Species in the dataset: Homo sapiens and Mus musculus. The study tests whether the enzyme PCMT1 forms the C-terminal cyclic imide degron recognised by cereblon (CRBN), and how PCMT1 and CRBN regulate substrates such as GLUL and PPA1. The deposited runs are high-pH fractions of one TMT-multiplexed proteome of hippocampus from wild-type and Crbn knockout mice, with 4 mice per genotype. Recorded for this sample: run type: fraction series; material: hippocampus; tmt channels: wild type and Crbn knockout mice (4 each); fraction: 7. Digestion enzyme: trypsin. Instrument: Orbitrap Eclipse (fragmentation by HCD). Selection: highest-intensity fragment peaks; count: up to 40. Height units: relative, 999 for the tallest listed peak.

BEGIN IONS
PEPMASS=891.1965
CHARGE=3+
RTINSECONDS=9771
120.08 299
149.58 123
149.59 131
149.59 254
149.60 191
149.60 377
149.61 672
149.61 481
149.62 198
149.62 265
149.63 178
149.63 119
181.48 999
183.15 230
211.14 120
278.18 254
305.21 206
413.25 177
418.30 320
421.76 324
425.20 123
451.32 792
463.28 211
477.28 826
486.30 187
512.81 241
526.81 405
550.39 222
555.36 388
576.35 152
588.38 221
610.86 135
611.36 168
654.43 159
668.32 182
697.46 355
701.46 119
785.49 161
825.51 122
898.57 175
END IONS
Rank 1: (tmtpro)-IHVGNQVVSELGPIVQFVK(tmtpro) (99%)
PTMs: a TMTpro tag on the N-terminus and a TMTpro tag on K19
Matched intensity: 47%
Order not shown by the fragments: G4-N5, S9-V15
Assignments: 451.32 = y1 +K(tmtpro), 550.39 = y2 +V, 697.46 = y3 +F, 825.51 = y4 +Q, 418.30 = b1 +(tmtpro)-I, 555.36 = b2 +H, 278.18 = b2²⁺, 654.43 = b3 +V, 413.25 = b5²⁺ +GN, 477.28 = b6²⁺ +Q, 526.81 = b7²⁺ +V, 576.35 = b8²⁺ +V, 610.86 = b9-H2O²⁺, 183.15 = internal-PI-CO, 211.14 = internal-PI, 120.08 = imm F, 305.21 = tag ion, 611.36 = b9-H2O²⁺ M+1